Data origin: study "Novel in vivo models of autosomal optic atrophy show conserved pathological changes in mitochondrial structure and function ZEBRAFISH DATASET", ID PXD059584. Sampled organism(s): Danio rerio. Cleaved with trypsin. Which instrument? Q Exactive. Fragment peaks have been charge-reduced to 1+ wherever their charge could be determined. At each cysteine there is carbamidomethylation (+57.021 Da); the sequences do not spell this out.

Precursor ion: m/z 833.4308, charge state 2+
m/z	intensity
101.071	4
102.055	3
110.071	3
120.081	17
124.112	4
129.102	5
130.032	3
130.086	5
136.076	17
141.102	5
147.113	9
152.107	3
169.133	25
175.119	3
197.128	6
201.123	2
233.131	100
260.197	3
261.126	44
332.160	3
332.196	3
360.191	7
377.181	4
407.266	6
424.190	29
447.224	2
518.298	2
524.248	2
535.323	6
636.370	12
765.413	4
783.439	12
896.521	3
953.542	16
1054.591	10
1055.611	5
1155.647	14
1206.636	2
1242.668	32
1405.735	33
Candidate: M[Oxidation]IYSTTGLFTQFIK
Certainty: 99%
Modifications: oxidation on M1 | Chemical formula: C78H120N16O22S | Theoretical neutral mass: 1664.8484 Da | Precursor mass error: -0.8 ppm | Bond coverage: 12 of 13 | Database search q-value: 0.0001 | Source protein: Ryanodine receptor 1 (ryr1b, A0A8M6YTI2) | Observed mass: 1664.847 Da | Residues the ladder does not order: M1-I2
Fragment ions:
a2: 233.131
b2: 261.126
y12: 1405.735
y11: 1242.668
b3: 424.190
immonium Y: 136.076
immonium F: 120.081
y8: 953.542
y10: 1155.647
y6: 783.439
y5: 636.370
y9: 1054.591
y1: 147.113
b3-CH4SO: 360.191
y3: 407.266
b2-CH4SO: 197.128
y4: 535.323
y1-NH3: 130.086
y1-H2O: 129.102
immonium Q: 101.071
int. FTQ: 377.181
y7: 896.521
y2: 260.197
b4-CH4SO: 447.224
y4-NH3: 518.298
int. FTQF: 524.248